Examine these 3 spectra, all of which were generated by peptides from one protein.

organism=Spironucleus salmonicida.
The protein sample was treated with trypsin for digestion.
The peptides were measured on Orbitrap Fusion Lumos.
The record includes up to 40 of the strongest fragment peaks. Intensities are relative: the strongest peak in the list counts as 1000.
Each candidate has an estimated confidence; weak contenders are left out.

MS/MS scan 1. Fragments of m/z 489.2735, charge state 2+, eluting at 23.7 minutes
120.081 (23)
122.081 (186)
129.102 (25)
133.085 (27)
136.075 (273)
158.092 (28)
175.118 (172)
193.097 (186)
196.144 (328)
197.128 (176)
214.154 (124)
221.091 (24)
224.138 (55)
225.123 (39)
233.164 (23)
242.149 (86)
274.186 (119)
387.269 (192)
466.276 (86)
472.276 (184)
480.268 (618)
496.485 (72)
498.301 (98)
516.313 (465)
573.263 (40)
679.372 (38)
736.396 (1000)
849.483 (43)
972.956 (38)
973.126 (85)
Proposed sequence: QLGYEIVR (confident)
Assignments:
120.081 (23) [unknown]
122.081 (186) [unknown]
129.102 (25) [unknown]
133.085 (27) [unknown]
136.075 (273) [immonium Y]
158.092 (28) [y1-NH3]
175.118 (172) [y1]
193.097 (186) [int GY-CO]
196.144 (328) [unknown]
197.128 (176) [unknown]
214.154 (124) [a2]
221.091 (24) [int GY]
224.138 (55) [b2-H2O]
225.123 (39) [b2-NH3]
233.164 (23) [unknown]
242.149 (86) [b2]
274.186 (119) [y2]
387.269 (192) [y3]
466.276 (86) [unknown]
472.276 (184) [unknown]
480.268 (618) [precursor-H2O²⁺]
496.485 (72) [unknown]
498.301 (98) [y4-H2O]
516.313 (465) [y4]
573.263 (40) [b5-H2O]
679.372 (38) [y5]
736.396 (1000) [y6]
849.483 (43) [y7]
972.956 (38) [unknown]
973.126 (85) [unknown]

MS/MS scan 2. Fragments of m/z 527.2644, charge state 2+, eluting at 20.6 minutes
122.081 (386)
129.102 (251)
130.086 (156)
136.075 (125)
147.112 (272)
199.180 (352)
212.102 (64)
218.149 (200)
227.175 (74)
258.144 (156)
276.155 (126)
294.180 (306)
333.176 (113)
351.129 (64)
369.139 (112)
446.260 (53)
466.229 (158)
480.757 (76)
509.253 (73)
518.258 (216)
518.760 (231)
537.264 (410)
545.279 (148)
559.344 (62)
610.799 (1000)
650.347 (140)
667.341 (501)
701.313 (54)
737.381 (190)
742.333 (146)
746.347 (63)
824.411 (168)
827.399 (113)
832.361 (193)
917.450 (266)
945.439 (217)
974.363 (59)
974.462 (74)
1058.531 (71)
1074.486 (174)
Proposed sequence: QTSSLAGDFK (confident)
Assignments:
122.081 (386) [unknown]
129.102 (251) [y1-H2O]
130.086 (156) [y1-NH3]
136.075 (125) [unknown]
147.112 (272) [y1]
199.180 (352) [unknown]
212.102 (64) [b2-H2O]
218.149 (200) [unknown]
227.175 (74) [unknown]
258.144 (156) [unknown]
276.155 (126) [unknown]
294.180 (306) [y2]
333.176 (113) [unknown]
351.129 (64) [unknown]
369.139 (112) [unknown]
446.260 (53) [unknown]
466.229 (158) [y4]
480.757 (76) [unknown]
509.253 (73) [unknown]
518.258 (216) [precursor-H2O²⁺]
518.760 (231) [precursor-H2O²⁺ 13C]
537.264 (410) [y5]
545.279 (148) [unknown]
559.344 (62) [unknown]
610.799 (1000) [unknown]
650.347 (140) [y6]
667.341 (501) [unknown]
701.313 (54) [unknown]
737.381 (190) [y7]
742.333 (146) [b8-H2O]
746.347 (63) [unknown]
824.411 (168) [y8]
827.399 (113) [unknown]
832.361 (193) [unknown]
917.450 (266) [unknown]
945.439 (217) [unknown]
974.363 (59) [unknown]
974.462 (74) [unknown]
1058.531 (71) [unknown]
1074.486 (174) [unknown]

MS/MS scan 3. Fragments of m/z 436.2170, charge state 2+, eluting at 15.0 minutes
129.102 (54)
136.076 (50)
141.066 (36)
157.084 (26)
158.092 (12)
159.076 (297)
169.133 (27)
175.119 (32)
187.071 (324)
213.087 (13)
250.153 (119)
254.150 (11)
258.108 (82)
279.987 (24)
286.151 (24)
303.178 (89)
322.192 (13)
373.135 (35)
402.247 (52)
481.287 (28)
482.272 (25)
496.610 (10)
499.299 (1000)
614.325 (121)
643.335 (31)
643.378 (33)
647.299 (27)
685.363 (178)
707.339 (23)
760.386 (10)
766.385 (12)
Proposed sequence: DAADPVGAR (confident)
Assignments:
129.102 (54) [unknown]
136.076 (50) [unknown]
141.066 (36) [unknown]
157.084 (26) [unknown]
158.092 (12) [y1-NH3]
159.076 (297) [a2]
169.133 (27) [unknown]
175.119 (32) [y1]
187.071 (324) [b2]
213.087 (13) [int DP]
250.153 (119) [y5²⁺]
254.150 (11) [int PVG]
258.108 (82) [b3]
279.987 (24) [unknown]
286.151 (24) [y3-NH3]
303.178 (89) [y3]
322.192 (13) [unknown]
373.135 (35) [b4]
402.247 (52) [y4]
481.287 (28) [unknown]
482.272 (25) [y5-NH3]
496.610 (10) [unknown]
499.299 (1000) [y5]
614.325 (121) [y6]
643.335 (31) [unknown]
643.378 (33) [unknown]
647.299 (27) [unknown]
685.363 (178) [y7]
707.339 (23) [unknown]
760.386 (10) [unknown]
766.385 (12) [unknown]

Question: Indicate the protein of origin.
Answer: Midasin (SS50377_17049, V6LRF6).